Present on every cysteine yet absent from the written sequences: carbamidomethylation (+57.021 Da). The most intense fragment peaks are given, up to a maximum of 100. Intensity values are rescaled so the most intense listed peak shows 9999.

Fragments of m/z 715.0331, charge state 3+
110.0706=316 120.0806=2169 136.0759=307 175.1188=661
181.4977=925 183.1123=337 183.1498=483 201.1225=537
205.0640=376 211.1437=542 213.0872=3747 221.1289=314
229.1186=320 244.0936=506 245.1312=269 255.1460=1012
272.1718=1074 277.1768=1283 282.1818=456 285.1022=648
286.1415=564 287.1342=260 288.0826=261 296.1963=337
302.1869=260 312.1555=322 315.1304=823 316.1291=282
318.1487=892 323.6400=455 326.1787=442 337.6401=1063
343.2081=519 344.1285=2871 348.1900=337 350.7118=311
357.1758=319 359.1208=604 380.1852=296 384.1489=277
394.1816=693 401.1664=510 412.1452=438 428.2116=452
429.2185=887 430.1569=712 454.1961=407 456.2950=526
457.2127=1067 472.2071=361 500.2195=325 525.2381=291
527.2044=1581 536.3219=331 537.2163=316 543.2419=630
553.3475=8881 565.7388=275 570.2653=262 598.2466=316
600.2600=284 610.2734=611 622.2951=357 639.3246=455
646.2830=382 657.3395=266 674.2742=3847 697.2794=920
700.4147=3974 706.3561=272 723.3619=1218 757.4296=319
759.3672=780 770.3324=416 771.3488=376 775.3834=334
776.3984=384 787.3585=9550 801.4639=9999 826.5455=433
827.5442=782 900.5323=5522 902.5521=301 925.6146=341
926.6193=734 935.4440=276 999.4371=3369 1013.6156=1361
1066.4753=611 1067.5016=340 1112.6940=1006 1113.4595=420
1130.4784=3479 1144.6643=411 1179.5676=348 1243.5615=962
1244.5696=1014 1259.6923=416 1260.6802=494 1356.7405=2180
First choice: HM[Oxidation]QNFIPDMLVTFPLAPR (0.99)
Share of listed intensity explained: 78%
Backbone bonds with an ion: 15 of 17
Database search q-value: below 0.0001
Taxon: Toxoplasma gondii
Residues the ladder does not order: H1-M2, Q3-N4
Peak labels: 175.1188 (y1) | 272.1718 (y2) | 343.2081 (y3) | 456.2950 (y4) | 553.3475 (y5) | 277.1768 (y5 2+) | 700.4147 (y6) | 350.7118 (y6 2+) | 801.4639 (y7) | 900.5323 (y8) | 1013.6156 (y9) | 1144.6643 (y10) | 1259.6923 (y11) | 1356.7405 (y12) | 285.1022 (b2) | 527.2044 (b4) | 674.2742 (b5) | 337.6401 (b5 2+) | 787.3585 (b6) | 394.1816 (b6 2+) | 999.4371 (b8) | 500.2195 (b8 2+) | 1130.4784 (b9) | 565.7388 (b9 2+) | 1243.5615 (b10) | 255.1460 (y2-NH3) | 536.3219 (y5-NH3) | 610.2734 (b5-CH4SO) | 723.3619 (b6-CH4SO) | 770.3324 (b6-NH3) | 935.4440 (b8-CH4SO) | 1066.4753 (b9-CH4SO) | 1113.4595 (b9-NH3) | 1179.5676 (b10-CH4SO) | 759.3672 (a6) | 183.1123 (internal-VT-H2O) | 183.1498 (internal-IP-CO) | 201.1225 (internal-VT) | 211.1437 (internal-IP) | 213.0872 (internal-PD) | 245.1312 (internal-ML) | 282.1818 (internal-PLA) | 344.1285 (internal-PDM) | 348.1900 (internal-VTF) | 457.2127 (internal-IPDM) | 537.2163 (internal-M[Oxidation]QNF) | 110.0706 (immonium H) | 120.0806 (immonium F) | 1244.5696 (b10 13C)

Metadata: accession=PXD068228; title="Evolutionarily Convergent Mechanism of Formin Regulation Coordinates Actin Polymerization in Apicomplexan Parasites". Source organism: Toxoplasma gondii ME49. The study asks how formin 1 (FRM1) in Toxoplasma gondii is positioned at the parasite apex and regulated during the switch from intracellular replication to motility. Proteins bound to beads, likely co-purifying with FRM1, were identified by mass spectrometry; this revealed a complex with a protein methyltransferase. Conditions of this sample: strain: ME49; extract: in-gel tryptic digest. Protein cleavage by trypsin. Instrument used: Orbitrap Eclipse.